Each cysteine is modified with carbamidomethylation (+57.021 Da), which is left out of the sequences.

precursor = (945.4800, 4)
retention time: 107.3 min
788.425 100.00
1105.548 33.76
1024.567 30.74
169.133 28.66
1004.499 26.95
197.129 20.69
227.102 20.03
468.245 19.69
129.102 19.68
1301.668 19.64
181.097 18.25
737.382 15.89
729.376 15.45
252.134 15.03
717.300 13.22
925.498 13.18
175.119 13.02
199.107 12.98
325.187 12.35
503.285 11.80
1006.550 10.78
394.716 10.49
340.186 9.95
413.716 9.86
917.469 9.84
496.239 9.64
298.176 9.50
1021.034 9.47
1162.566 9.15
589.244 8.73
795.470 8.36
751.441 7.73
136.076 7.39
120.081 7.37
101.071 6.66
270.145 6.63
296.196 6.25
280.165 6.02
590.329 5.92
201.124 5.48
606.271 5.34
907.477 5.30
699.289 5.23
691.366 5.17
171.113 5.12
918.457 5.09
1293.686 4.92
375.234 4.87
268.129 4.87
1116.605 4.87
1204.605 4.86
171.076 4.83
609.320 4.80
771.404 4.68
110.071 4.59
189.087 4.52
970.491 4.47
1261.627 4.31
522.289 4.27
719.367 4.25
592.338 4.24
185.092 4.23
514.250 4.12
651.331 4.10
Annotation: 175.119 = y1 +R, 375.234 = y3 +VT, 590.329 = y5 +SQ, 691.366 = y6 +T, 788.425 = y7 +P, 394.716 = y7^2, 917.469 = y8 +E, 1004.499 = y9 +S, 1105.548 = y10 +T, 1204.605 = y11 +V, 1301.668 = y12 +P, 651.331 = y12^2, 503.285 = b5, 729.376 = b7 +PE, 413.716 = b8^2 +P, 925.498 = b9 +V, 1024.567 = b10 +V, 771.404 = y7-17, 907.477 = b9-18, 1006.550 = b10-18, 169.133 = PV-28 internal, 171.076 = ST-18 internal, 171.113 = TP-28 internal, 181.097 = TP-18 internal, 185.092 = PS internal, 189.087 = ST internal, 197.129 = PV internal, 199.107 = TP internal, 201.124 = VT internal, 227.102 = PE internal, 252.134 = PTA-18 internal, 270.145 = PTA internal, 280.165 = VPT-18 internal, 296.196 = PVV internal, 298.176 = VPT internal, 325.187 = QPV internal, 340.186 = PEL internal, 468.245 = PELQ internal, 496.239 = PTAPE internal, 514.250 = PVTSE internal, 522.289 = PEPVV internal, 589.244 = PSTSTD internal, 609.320 = PTAPEL internal, 101.071 = immonium Q
Possible sequences:
1. SSVKTPEPVVPTAPELQPSTSTDQPVTSEPTSQVTR isolated at M+1, 0.65
2. SSVKTPEPVVPTAPELQ(deam)PSTSTDQPVTSEPTSQVTR, 0.10
3. SSVKTPEPVVPTAPELQPSTSTDQ(deam)PVTSEPTSQVTR, 0.10
Source protein: Mediator of DNA damage checkpoint protein 1 (MDC1, Q14676)
Position in protein: 1153-1188
Taxon: Homo sapiens

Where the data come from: The sample was prepared from Homo sapiens. Sample details: material: peripheral blood mononuclear cells; treatment: inflammatory stimulation; extract: nuclear proteins; method: Q Exactive LC-MS/MS. Protein cleavage by trypsin. Tandem mass spectra were obtained by HCD.